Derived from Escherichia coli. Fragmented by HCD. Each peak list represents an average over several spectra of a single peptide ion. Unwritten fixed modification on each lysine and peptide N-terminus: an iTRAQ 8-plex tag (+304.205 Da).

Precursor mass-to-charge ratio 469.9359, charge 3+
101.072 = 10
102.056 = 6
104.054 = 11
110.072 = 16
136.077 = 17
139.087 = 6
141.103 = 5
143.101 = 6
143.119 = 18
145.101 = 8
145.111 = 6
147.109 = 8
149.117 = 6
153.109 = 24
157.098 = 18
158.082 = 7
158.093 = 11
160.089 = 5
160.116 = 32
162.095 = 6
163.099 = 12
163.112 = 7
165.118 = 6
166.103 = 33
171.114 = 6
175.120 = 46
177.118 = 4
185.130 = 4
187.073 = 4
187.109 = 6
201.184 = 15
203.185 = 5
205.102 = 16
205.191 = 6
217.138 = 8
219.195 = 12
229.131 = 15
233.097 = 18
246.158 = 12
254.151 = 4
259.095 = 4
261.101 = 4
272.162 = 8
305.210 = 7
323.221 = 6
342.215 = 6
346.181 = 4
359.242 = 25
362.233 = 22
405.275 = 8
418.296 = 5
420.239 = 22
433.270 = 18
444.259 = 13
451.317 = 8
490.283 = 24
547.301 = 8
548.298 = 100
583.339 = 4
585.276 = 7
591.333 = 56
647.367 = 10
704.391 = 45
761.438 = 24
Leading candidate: GADVGITMIAR, probability 0.99
Chemical formula: C53[13C]7H106N17[15N]O18S | Monoisotopic mass: 1406.7858 Da | Share of listed intensity explained: 60% | Bond coverage: 10 of 10 | Protein: NADH-quinone oxidoreductase subunit G (nuoG, P33602) | Location: 524-534 | Organism: Escherichia coli | Order not fixed by the main ion series: none
Assignments:
b(3) 548.298
y(5) 591.333
y(1) 175.120
b(5) 704.391
y(3) 359.242
y(7) 761.438
y(4) 490.283
b(1) 362.233
internal GI-28 143.119
internal VG 157.098
b(2) 433.270
internal TM 233.097
internal TM-28 205.102
y(2)-17 229.131
y(2) 246.158
M immonium 104.054
y(1)-17 158.093
b(4) 647.367
internal GIT 272.162
a(2) 405.275
tag ion 305.210
y(3)-17 342.215
internal GI 171.114
internal GIT-18 254.151
internal IA 185.130
internal ITM 346.181
internal AD 187.073